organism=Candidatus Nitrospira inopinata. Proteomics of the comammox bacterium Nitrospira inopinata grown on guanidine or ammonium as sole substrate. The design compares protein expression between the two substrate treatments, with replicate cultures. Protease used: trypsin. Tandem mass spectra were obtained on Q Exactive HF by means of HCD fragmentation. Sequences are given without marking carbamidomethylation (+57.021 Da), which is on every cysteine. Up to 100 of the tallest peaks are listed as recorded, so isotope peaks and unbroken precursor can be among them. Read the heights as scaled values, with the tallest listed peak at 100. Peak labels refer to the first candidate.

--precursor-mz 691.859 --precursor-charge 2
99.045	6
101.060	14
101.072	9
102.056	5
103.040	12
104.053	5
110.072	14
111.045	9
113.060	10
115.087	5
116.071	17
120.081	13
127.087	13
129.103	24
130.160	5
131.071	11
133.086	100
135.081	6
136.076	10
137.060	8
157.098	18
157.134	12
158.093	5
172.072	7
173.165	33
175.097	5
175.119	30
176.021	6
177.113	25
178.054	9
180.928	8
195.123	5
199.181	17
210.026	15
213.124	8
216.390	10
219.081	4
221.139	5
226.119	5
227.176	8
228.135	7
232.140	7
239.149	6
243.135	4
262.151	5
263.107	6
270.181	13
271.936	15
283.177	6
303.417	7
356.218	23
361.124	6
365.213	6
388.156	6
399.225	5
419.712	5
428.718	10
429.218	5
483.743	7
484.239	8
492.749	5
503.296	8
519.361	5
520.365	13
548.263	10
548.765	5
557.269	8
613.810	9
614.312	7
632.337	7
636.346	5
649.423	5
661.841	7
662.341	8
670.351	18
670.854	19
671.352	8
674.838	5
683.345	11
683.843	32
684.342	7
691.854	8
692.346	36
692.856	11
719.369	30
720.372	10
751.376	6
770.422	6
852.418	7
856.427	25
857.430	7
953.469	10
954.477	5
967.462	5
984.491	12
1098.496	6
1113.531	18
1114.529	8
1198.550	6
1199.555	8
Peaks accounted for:
175.119: y1
262.151: y2
503.296: y4
632.337: y5
719.369: y6
856.427: y7
428.718: y7^2
984.491: y8
492.749: y8^2
1113.531: y9
557.269: y9^2
613.810: y10^2
157.098: b1
270.181: b2
399.225: b3
751.376: b6
158.093: y1-17
419.712: y7-18^2
967.462: y8-17
483.743: y8-18^2
484.239: y8-17^2
548.263: y9-18^2
129.103: a1
683.345: p-17^2
691.854: p^2
101.072: imm. Q
102.056: imm. E
110.072: imm. H
429.218: y7^2 isotope
548.765: y9-18^2 isotope
614.312: y10^2 isotope
720.372: y6 isotope
857.430: y7 isotope
1114.529: y9 isotope
Ranked matches:
1. (carb)-LIEQHSEQLSR | 90%
Theoretical neutral mass: 1381.6950 Da
Bond coverage: 9 of 10
Neutral mass: 1381.703 Da